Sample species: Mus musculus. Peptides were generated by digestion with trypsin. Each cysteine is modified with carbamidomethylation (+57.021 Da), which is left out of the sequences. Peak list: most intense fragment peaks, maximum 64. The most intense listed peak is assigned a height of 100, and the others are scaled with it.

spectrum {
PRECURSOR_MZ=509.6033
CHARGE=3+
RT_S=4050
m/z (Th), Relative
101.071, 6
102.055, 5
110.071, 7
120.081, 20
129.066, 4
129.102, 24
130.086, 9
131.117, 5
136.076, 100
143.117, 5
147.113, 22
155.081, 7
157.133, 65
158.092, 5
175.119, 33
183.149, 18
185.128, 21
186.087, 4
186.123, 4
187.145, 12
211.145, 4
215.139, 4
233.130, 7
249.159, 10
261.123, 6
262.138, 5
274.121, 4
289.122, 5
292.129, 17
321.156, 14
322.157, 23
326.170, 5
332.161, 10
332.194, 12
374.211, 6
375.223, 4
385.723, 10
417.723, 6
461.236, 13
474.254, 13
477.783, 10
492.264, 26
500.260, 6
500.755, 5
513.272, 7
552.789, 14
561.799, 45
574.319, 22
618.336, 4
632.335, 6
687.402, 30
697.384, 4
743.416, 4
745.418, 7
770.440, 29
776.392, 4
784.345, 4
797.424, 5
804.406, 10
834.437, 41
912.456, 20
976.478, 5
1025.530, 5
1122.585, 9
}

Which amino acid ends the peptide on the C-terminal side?
It is lysine (K).

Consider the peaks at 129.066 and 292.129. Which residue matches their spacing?
Spacing 163.063 -> tyrosine (Y), residue mass 163.063.

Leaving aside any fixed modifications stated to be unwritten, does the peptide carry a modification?
Modifications to report: none.

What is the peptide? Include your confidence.
AGYIPIDEDRLHK
Conf.: 0.99

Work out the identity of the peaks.
101.071	a2+
102.055	imm(E)
110.071	imm(H)
129.066	b2+
129.102	y1-H2O+
130.086	y1-NH3+
136.076	imm(Y)
147.113	y1+
274.121	b3-H2O+
292.129	b3+
326.170	int PID
513.272	y8++
552.789	y9-H2O++
561.799	y9++
618.336	y10++
797.424	y6+
912.456	y7+
1025.530	y8+
1122.585	y9+
Probable second peptide in the scan: AIM(ox)LLEGQK (2+, m/z 509.78): b2+ 185.128, b3+ 332.161, y3+ 332.194, y4+ 461.236, y5+ 574.319, y6+ 687.402, y7+ 834.437